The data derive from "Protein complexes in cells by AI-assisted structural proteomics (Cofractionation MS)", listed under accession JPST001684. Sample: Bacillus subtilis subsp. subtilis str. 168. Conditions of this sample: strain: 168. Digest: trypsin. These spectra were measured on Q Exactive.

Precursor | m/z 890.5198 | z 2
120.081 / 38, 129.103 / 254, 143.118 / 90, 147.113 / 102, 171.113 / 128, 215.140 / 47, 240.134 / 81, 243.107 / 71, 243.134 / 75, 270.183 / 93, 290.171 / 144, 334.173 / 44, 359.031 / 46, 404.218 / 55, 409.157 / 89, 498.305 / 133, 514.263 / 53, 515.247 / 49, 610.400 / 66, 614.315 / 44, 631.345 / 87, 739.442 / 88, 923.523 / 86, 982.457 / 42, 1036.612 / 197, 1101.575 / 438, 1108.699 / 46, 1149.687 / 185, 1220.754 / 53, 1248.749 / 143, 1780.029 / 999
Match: RLLDLGAPSIIVQNE[Methyl]K
Match confidence: fairly confident
Also possible: none
Mods: methylation on E15
Elemental formula: C79H138N22O24
Share of listed intensity explained: 64%
Bonds covered: 9 of 15
Source protein: DNA-directed RNA polymerase subunit beta' (rpoC, P37871)
Position in protein: 270-285
Protein's organism: Bacillus subtilis
Order taken from the database: R1-D4, L5-A7, P8-S9
Assigned peaks:
- 129.10: y1-H2O+
- 147.11: y1+
- 290.17: y2+
- 404.22: y3+
- 498.31: b4+
- 514.26: y4-H2O+
- 515.25: y4-NH3+
- 614.32: y5-NH3+
- 631.35: y5+
- 739.44: b7+
- 923.52: b9+
- 1036.61: b10+
- 1149.69: b11+
- 1248.75: b12+
- 1780.03: parent+